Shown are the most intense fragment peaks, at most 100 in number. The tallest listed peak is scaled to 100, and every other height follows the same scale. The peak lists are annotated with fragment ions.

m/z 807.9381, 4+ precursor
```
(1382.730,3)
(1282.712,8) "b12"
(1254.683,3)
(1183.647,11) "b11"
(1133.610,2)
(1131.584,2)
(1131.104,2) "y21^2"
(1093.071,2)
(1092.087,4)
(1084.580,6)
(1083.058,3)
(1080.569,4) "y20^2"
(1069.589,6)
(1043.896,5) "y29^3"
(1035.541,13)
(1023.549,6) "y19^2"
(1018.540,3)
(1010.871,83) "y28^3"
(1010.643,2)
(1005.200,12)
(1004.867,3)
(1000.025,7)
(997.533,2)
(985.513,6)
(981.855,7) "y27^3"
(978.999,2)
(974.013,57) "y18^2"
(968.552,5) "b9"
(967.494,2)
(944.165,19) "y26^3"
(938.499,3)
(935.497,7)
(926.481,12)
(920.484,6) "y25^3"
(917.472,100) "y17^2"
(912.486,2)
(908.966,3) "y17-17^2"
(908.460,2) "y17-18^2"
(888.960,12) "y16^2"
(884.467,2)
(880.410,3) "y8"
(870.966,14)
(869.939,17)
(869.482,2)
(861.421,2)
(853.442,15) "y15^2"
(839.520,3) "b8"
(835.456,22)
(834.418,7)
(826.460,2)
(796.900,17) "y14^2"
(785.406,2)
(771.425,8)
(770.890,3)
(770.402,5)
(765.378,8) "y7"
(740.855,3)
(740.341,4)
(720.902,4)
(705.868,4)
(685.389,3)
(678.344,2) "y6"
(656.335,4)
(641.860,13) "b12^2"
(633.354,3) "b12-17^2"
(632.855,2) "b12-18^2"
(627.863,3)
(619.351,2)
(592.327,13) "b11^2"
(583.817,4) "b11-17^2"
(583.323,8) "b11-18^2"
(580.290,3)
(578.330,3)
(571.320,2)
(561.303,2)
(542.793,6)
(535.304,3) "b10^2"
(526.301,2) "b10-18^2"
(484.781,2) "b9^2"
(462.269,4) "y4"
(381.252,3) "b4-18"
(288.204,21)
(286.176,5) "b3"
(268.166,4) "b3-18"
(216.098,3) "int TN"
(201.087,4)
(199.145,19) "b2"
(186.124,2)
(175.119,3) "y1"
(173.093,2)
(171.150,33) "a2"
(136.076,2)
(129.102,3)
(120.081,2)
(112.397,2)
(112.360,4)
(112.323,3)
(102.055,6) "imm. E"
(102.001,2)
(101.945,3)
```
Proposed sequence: VVSIANRVETNVLGAIINRVTEDSSELSSR
ID confidence: firm, 99%
Other possibilities: none
Modifications: none
Formula: C135H234N42O49
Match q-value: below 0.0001
Protein match: Walker type ATPase (MMP0593, Q6LZN1)
Organism: Methanococcus maripaludis
Neutral mass: 3227.723 Da

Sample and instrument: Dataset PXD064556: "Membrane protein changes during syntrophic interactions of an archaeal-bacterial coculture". Organisms in this study: Nitratidesulfovibrio vulgaris str. Hildenborough and Methanococcus maripaludis S2. The sample: treatment: monoculture; material: whole cells; medium: CCMA medium, anaerobic, 37 °C; time: stationary phase. Enzymatic digestion was performed using trypsin. Mass spectrometer: Orbitrap Exploris 480. Fragmentation method: HCD.